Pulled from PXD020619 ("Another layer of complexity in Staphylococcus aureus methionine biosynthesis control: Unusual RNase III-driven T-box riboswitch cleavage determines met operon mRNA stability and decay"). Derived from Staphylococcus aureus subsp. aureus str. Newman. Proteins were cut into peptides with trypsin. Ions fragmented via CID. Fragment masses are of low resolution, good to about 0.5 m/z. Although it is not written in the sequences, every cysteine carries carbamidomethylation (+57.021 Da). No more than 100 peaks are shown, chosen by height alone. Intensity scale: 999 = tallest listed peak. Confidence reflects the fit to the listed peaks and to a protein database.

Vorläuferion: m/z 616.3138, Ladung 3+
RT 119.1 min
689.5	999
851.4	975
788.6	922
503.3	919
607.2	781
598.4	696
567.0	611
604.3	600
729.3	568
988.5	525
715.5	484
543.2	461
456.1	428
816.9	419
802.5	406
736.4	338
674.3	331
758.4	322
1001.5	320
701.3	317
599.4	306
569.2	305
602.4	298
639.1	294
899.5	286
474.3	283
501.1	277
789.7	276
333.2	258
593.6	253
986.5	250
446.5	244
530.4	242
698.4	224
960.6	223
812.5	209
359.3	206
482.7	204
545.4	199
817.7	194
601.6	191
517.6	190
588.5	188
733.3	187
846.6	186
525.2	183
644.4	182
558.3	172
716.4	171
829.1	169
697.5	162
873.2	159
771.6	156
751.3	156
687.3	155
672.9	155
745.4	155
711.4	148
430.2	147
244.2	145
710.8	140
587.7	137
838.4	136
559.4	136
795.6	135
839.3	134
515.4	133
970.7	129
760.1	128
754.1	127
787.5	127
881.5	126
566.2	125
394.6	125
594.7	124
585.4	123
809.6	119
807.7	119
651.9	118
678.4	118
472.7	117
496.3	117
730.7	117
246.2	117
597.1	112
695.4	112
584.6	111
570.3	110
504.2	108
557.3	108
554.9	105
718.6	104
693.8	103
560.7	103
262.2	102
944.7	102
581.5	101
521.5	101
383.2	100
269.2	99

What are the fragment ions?
269.2 y2
530.4 b10 2+
545.4 y4
567.0 y10 2+
602.4 b5
651.9 b12 2+
674.3 y5
697.5 b6-H2O
715.5 b6
788.6 y6
789.7 y6 isotope
816.9 y14 2+
846.6 b7
960.6 b9
1001.5 y9

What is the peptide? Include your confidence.
LTSNWLMGGVNEYLNK[Label:13C(6)15N(2)] (confidence 0.99)

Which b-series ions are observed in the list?
b5, b6, b7, b9, b10 and b12.

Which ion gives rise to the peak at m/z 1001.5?
m/z 1001.5 corresponds to y9, i.e. the last 9 residues (GGVNEYLNK), charge 1+.